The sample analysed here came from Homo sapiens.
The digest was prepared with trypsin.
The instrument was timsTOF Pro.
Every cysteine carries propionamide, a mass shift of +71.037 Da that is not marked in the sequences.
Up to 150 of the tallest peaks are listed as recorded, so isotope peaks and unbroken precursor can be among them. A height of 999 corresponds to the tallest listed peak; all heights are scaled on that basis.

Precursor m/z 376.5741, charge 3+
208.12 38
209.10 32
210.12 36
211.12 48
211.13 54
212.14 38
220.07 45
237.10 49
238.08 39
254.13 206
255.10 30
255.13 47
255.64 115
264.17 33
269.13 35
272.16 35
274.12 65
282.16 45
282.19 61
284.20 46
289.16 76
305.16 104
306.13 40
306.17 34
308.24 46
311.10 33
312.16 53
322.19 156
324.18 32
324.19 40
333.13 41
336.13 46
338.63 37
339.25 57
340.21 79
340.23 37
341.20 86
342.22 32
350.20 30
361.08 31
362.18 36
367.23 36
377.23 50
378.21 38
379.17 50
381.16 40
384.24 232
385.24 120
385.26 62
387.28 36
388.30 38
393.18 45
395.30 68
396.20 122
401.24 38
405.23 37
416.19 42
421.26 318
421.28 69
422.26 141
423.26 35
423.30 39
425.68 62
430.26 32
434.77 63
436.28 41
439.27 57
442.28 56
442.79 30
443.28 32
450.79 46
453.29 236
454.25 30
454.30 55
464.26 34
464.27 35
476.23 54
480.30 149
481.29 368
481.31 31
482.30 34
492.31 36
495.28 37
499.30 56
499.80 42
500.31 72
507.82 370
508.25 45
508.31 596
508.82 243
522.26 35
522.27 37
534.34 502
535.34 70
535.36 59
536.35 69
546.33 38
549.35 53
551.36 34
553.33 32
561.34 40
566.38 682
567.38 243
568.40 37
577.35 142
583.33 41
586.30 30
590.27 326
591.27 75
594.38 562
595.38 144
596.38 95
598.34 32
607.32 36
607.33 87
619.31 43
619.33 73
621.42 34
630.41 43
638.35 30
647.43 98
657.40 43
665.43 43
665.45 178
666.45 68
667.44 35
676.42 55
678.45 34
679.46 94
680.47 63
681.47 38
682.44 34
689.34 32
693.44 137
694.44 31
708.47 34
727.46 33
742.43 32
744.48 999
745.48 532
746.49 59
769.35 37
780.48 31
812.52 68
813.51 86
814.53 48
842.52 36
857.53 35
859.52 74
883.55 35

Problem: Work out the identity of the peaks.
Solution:
210.12	b2-18
211.13	y3^2
305.16	y2-17
322.19	y2
384.24	b3
385.24	b3 iso1
421.26	y3
422.26	y3 iso1
423.30	int(PIIV)
442.28	y7-17^2
450.79	y7^2
453.29	a4
454.30	a4 iso1
464.26	b4-17
481.29	b4
499.30	y8-17^2
499.80	y8-17^2 iso1
507.82	y8^2
534.34	y4
535.34	y4 iso1
566.38	a5
567.38	a5 iso1
577.35	b5-17
594.38	b5
595.38	b5 iso1
596.38	b5 iso2
647.43	y5
727.46	y6-17
744.48	y6
745.48	y6 iso1
883.55	y7-17

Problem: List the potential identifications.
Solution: INRPIIVFR - 0.99

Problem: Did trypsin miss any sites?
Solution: Missed sites: 0.

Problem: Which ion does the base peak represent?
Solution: The signal at m/z 744.48 is annotated y6: the last 6 residues (PIIVFR), charge 1+.

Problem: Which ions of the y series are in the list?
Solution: y2, y3, y4, y5, y6, y7 and y8.